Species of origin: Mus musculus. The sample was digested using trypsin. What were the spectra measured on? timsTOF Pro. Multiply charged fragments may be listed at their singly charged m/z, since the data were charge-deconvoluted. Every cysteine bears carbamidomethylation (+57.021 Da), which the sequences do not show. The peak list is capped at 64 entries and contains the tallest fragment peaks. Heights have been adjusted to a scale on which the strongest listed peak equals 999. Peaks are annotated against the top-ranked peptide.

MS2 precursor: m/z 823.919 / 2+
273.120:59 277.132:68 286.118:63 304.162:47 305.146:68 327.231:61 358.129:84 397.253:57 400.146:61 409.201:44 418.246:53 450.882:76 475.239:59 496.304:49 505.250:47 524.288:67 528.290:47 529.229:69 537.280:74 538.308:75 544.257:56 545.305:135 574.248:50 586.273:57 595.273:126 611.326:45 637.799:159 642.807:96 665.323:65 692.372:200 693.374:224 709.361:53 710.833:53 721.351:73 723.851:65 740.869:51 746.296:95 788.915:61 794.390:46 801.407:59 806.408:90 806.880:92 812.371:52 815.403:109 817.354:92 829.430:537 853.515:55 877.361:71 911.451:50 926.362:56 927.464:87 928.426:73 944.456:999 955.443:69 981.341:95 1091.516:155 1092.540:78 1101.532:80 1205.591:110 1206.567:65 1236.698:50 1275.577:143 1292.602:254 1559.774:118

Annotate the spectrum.
* 944.456 = y7
* 829.430 = y6
* 1292.602 = y10
* 692.372 = y5
* 637.799 = y10-H2O++
* 1091.516 = y8
* 1275.577 = y10-NH3
* 545.305 = y4
* 815.403 = precursor-NH3++
* 304.162 = y2

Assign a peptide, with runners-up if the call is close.
ALGISNFN[Deamidated]HFQIER (confidence 99%)

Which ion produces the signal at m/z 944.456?
What appears at m/z 944.456 is y7, namely the last 7 residues (NHFQIER), charge 1+.

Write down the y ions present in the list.
y2, y4, y5, y6, y7, y8 and y10.

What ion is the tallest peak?
The ion at m/z 944.456 is y7, corresponding to the last 7 residues (NHFQIER), charge 1+.